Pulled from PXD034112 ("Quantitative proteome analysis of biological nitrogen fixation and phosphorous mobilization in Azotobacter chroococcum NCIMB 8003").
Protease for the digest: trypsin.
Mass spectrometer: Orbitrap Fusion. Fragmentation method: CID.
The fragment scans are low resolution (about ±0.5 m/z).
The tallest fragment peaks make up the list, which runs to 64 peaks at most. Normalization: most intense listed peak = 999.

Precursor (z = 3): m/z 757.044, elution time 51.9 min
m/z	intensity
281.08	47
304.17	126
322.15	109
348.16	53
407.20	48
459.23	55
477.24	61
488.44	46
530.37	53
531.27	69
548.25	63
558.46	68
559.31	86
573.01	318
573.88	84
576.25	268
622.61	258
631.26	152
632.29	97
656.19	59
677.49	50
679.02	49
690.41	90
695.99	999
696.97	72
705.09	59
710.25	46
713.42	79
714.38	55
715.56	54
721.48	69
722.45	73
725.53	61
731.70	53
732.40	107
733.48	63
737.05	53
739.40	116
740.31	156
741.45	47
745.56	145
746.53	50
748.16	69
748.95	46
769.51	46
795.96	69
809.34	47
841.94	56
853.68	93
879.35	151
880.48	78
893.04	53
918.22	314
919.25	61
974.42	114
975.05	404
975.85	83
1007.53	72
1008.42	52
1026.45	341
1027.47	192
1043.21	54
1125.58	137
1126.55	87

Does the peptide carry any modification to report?
No modifications to list.

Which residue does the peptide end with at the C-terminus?
Arginine [R].

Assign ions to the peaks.
304.17 -> y2, 631.26 -> y5, 732.40 -> y6, 879.35 -> y7, 1026.45 -> y8, 1125.58 -> y9, 795.96 -> y13++, 853.68 -> y14++, 918.22 -> y15++, 322.15 -> b3, 1007.53 -> b9, 573.01 -> b10++, 622.61 -> b11++, 695.99 -> b12++, 769.51 -> b13++, 407.20 -> a4, 974.42 -> y16++ or b17-H2O++, 733.48 -> y6 M+1, 880.48 -> y7 M+1, 1027.47 -> y8 M+1, 1126.55 -> y9 M+1

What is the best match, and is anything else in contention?
AIHIEDEQAHVFFTPTEER (99%)

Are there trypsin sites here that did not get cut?
The peptide contains none.